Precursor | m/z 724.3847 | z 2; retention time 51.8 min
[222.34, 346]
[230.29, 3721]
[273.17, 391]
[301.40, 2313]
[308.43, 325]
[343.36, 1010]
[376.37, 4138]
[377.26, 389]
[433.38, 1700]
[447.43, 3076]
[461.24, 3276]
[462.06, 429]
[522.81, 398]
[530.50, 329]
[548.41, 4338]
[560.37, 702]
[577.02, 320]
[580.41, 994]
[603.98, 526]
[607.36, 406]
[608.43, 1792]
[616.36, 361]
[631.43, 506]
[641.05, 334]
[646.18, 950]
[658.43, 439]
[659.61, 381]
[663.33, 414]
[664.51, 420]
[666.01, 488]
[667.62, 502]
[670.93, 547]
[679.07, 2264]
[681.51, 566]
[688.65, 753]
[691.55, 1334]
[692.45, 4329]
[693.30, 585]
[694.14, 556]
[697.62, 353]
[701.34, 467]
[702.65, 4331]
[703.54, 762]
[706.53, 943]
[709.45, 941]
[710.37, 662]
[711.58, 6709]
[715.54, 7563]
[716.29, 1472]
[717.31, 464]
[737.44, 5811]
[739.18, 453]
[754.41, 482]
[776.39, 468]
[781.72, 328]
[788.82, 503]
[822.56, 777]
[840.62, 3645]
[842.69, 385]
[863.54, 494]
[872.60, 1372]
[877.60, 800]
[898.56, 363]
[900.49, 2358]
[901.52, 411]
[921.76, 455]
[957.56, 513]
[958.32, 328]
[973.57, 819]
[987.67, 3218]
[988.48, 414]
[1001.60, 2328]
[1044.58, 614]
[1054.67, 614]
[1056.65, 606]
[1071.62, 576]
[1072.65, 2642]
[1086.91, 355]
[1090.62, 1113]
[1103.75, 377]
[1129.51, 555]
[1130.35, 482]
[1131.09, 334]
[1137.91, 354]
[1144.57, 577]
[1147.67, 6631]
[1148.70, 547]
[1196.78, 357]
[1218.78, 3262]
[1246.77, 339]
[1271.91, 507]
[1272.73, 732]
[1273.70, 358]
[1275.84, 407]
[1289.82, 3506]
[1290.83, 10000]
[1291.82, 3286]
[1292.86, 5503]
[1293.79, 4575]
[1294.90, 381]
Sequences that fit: {"(tmt)-AC(cam)FEYTAK(tmt)": 0.99}
Modified residues: a TMT 6/10/11-plex tag on the N-terminus, carbamidomethylation on C2 and a TMT 6/10/11-plex tag on K8
Precursor error: -2.4 ppm
Intensity explained: 48%
Backbone bonds with an ion: 7 of 7
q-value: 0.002
Measured neutral mass: 1446.755 Da
Labelled peaks: 376.37 y1, 447.43 y2, 548.41 y3, 711.58 y4, 840.62 y5, 987.67 y6, 1147.67 y7, 301.40 b1, 461.24 b2, 608.43 b3, 737.44 b4, 900.49 b5, 1001.60 b6, 1072.65 b7, 530.50 y3-H2O, 822.56 y5-H2O, 1054.67 b7-H2O, 433.38 a2, 580.41 a3, 709.45 a4, 872.60 a5, 973.57 a6, 1044.58 a7, 715.54 prec-H2O²⁺, 377.26 y1 M+1, 462.06 b2 M+1, 901.52 b5 M+1, 988.48 y6 M+1, 1148.70 y7 M+1

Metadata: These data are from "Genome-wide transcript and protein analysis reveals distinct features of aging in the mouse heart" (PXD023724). Organism(s): Mus musculus. The sample: strain: Diversity Outbred; material: heart; mixed in run: 10 mice of ages 6, 12 and 18 months, both sexes. Cleaved with trypsin. Acquisition: CID on Orbitrap Fusion. Fragments were measured at unit resolution, so match them within 0.5 m/z.